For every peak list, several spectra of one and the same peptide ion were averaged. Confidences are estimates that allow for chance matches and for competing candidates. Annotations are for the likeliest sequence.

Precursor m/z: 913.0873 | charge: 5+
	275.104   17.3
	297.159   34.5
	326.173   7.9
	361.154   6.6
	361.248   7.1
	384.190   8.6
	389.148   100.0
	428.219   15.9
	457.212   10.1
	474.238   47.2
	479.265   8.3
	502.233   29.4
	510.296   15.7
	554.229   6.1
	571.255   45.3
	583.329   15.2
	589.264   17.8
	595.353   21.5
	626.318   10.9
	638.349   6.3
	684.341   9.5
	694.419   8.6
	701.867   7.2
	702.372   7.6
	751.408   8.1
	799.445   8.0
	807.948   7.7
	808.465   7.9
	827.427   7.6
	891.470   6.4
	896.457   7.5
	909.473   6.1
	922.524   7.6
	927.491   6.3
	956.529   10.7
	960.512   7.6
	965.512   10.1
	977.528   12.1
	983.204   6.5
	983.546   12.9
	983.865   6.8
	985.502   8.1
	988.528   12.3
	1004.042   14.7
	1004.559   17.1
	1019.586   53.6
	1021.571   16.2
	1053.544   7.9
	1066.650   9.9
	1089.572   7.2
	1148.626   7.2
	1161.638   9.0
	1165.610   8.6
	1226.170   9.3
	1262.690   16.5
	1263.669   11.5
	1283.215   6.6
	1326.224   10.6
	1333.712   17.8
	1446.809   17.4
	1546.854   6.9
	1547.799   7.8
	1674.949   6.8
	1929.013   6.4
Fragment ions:
  361.25 y3
  595.35 y5
  694.42 y6
  922.52 y8
  1019.59 y9
  510.30 y9^2
  1148.63 y10
  1263.67 y11
  1546.85 y14
  1674.95 y15
  1004.56 y18^2
  1283.22 y23^2
  927.49 y25^3
  983.55 y27^3
  326.17 b3
  891.47 b16^2
  1326.22 b24^2
  1161.64 b21-H2O^2
  909.47 precursor-H2O^5
  297.16 int(PAQ)
  384.19 int(PAQS)
  626.32 int(PAQSLE)
  983.87 y27^3 iso1
Candidates:
1. Q(-17.03)TILELGRQYN(+0.98)ISLPAQSLETLTPHVQVIAN(+0.98)EPDLVSFLTK | possible
2. Q(-17.03)TILELGRQ(+0.98)YN(+0.98)ISLPAQSLETLTPHVQVIANEPDLVSFLTK | unlikely
3. Q(-17.03)TILELGRQYN(+0.98)ISLPAQ(+0.98)SLETLTPHVQVIANEPDLVSFLTK | unlikely
4. Q(-17.03)TILELGR(+0.98)QYN(+0.98)ISLPAQSLETLTPHVQVIANEPDLVSFLTK | unlikely

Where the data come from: The sample material stems from Escherichia coli. Method used for fragmentation: HCD.